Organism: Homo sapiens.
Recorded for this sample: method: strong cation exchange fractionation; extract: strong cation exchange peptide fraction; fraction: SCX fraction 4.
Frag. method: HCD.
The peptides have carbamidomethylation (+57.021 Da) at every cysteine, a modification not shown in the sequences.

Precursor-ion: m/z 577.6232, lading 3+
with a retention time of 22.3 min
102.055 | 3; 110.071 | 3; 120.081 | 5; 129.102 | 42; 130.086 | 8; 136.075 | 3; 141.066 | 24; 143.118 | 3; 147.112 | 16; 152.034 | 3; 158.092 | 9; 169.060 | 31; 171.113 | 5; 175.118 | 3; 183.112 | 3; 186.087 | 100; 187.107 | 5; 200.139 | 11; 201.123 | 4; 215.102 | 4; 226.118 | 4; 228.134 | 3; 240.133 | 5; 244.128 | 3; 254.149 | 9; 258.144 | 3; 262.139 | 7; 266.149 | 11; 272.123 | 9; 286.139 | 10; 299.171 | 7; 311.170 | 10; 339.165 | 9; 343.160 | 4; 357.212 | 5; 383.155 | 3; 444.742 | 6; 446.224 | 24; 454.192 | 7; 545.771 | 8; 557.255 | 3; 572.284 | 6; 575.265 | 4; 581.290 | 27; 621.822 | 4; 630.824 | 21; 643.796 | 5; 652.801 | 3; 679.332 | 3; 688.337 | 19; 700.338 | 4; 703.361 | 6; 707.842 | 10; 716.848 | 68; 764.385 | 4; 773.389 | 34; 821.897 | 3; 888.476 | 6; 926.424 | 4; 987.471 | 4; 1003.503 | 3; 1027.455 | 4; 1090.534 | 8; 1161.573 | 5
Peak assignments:
* 102.055 = E immonium
* 129.102 = y1-H2O
* 130.086 = y1-NH3
* 143.118 = int. LG-CO
* 147.112 = y1
* 158.092 = a2
* 169.060 = b2-NH3
* 171.113 = int. LG
* 186.087 = b2
* 200.139 = int. NL-CO
* 215.102 = y4-NH3²⁺
* 228.134 = int. NL
* 240.133 = int. KE-H2O
* 244.128 = y2-H2O
* 258.144 = int. KE
* 262.139 = y2
* 272.123 = int. GDV
* 286.139 = int. LGD
* 299.171 = b3
* 339.165 = b4-NH3
* 343.160 = int. GDVA
* 444.742 = y8²⁺
* 446.224 = y4
* 454.192 = b5-NH3
* 545.771 = y10²⁺
* 557.255 = y5-H2O
* 572.284 = y11-H2O²⁺
* 575.265 = y5
* 581.290 = y11²⁺
* 621.822 = y12-H2O²⁺
* 630.824 = y12²⁺
* 679.332 = y13-H2O²⁺
* 688.337 = y13²⁺
* 703.361 = y6
* 707.842 = y14-H2O²⁺
* 716.848 = y14²⁺
* 764.385 = y15-H2O²⁺
* 773.389 = y15²⁺
* 821.897 = y16-NH3²⁺
* 888.476 = y8
* 1003.503 = y9
* 1090.534 = y10
* 1161.573 = y11
What it could be:
- ANLGDVASDGKKEPSDK (99%)
PTMs: none
Molecular formula: C71H119N21O29
Theoretical neutral mass: 1729.8483 Da
Matched intensity: 83%
Source protein: Matrin-3 (MATR3, P43243)